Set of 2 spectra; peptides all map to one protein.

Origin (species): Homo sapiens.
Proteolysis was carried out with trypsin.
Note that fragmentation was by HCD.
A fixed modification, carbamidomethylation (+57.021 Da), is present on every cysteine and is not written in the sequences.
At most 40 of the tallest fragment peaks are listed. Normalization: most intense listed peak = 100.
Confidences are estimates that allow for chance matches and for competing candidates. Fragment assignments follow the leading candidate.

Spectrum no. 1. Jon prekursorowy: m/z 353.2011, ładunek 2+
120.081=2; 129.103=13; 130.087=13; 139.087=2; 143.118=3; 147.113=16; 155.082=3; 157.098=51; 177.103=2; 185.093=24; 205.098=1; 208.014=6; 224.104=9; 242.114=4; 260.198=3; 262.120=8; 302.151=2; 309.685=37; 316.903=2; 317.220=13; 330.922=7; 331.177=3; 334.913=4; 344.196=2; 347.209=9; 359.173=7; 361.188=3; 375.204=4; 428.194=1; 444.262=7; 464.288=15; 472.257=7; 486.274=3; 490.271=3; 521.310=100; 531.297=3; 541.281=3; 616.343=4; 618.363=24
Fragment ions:
m/z 147.11: y1 +K
m/z 260.20: y2 +I
m/z 317.22: y3 +G
m/z 464.29: y4 +F
m/z 521.31: y5 +G
m/z 618.36: y6 +P
m/z 309.69: y6++
m/z 185.09: b2 +SP
m/z 242.11: b3 +G
m/z 129.10: y1-H2O
m/z 130.09: y1-NH3
m/z 224.10: b3-H2O
m/z 428.19: b5-H2O
m/z 541.28: b6-H2O
m/z 157.10: a2
m/z 344.20: precursor-H2O++
m/z 155.08: int. PG
m/z 177.10: int. GF-CO
m/z 205.10: int. GF
m/z 262.12: int. GFG
m/z 302.15: int. PGF
m/z 359.17: int. PGFG
m/z 375.20: int. GFGI
m/z 472.26: int. PGFGI
m/z 120.08: imm F
Interpretation: SPGFGIK (confidence 0.99)

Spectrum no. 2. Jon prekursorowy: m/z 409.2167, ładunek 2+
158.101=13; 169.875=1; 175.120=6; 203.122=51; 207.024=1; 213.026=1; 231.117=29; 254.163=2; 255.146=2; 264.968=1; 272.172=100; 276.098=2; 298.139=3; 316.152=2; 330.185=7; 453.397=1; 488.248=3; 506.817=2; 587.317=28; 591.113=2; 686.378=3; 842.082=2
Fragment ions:
m/z 175.12: y1 +R
m/z 272.17: y2 +P
m/z 488.25: y4 +TD
m/z 587.32: y5 +V
m/z 231.12: b2 +MV
m/z 330.19: b3 +V
m/z 254.16: y2-H2O
m/z 255.15: y2-NH3
m/z 203.12: a2
m/z 298.14: int. VTD-H2O
m/z 316.15: int. VTD
Interpretation: MVVTDPR (confidence 0.98)

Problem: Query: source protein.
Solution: Pre-mRNA-processing factor 40 homolog B (PRPF40B, Q6NWY9).

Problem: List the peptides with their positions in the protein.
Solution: MVVTDPR (304-310), SPGFGIK (832-838).

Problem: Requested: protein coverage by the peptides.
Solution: They cover 2% of the protein, 14 of its 871 residues.